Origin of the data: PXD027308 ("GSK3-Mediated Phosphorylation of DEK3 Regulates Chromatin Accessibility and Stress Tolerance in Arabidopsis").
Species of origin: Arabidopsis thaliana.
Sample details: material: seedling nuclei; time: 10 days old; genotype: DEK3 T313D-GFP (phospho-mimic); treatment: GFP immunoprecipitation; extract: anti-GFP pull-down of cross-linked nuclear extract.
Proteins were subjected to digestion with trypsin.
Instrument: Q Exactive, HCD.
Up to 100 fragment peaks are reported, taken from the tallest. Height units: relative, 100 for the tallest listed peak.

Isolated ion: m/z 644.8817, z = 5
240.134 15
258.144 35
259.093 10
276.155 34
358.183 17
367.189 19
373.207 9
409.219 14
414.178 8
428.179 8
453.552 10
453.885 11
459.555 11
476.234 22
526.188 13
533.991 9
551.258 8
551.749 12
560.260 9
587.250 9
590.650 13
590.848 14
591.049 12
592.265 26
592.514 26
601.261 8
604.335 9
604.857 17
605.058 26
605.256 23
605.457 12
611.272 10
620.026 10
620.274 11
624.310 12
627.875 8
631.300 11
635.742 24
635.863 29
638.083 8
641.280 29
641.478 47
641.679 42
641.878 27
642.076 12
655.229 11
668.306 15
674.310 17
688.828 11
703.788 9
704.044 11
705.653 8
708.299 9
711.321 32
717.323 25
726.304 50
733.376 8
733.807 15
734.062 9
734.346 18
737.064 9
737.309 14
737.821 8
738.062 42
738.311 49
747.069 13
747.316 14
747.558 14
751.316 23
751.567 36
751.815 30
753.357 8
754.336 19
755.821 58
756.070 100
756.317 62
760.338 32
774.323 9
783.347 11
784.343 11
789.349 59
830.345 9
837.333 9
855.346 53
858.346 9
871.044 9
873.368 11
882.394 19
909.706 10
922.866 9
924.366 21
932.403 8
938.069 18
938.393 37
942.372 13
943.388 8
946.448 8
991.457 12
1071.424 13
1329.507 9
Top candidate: SLAHSDDESEEEKEEEEKQEEEKAEEK
Estimated probability: 99%
Also possible: none
Modifications: none
Theoretical neutral mass: 3219.3699 Da
Precursor error: +0.7 ppm
Intensity explained: 47%
Bond coverage: 20 of 26
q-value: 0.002
Residues whose order the peaks leave open: S1-L2, S5-D6, A24-E25, E26-K27
Ions assigned: y2 at 276.155; y4 at 476.234; y5 at 604.335; y6 at 733.376; y6++ at 367.189; y8 at 991.457; y9++ at 560.260; y10++ at 624.310; y11++ at 688.828; y11+++ at 459.555; y12++ at 753.357; y14++ at 882.394; y15++ at 946.448; y15+++ at 631.300; y16+++ at 674.310; y17+++ at 717.323; y18+++ at 760.338; y19+++ at 789.349; y24^5 at 590.650; y25^5 at 604.857; b4 at 409.219; b6 at 611.272; b7 at 726.304; b8 at 855.346; b8++ at 428.179; b9 at 942.372; b10 at 1071.424; b12 at 1329.507; b15++ at 858.346; b16++ at 922.866; y2-H2O at 258.144; y6-H2O++ at 358.183; y9-H2O++ at 551.258; y9-NH3++ at 551.749; b7-H2O at 708.299; b8-H2O at 837.333; b9-H2O at 924.366; precursor-H2O^5 at 641.280; precursor-NH3^5 at 641.478; y24^5 iso1 at 590.848; y24^5 iso2 at 591.049; y25^5 iso1 at 605.058; y25^5 iso2 at 605.256; y25^5 iso3 at 605.457; precursor-NH3^5 iso1 at 641.679; precursor-NH3^5 iso2 at 641.878; precursor-NH3^5 iso3 at 642.076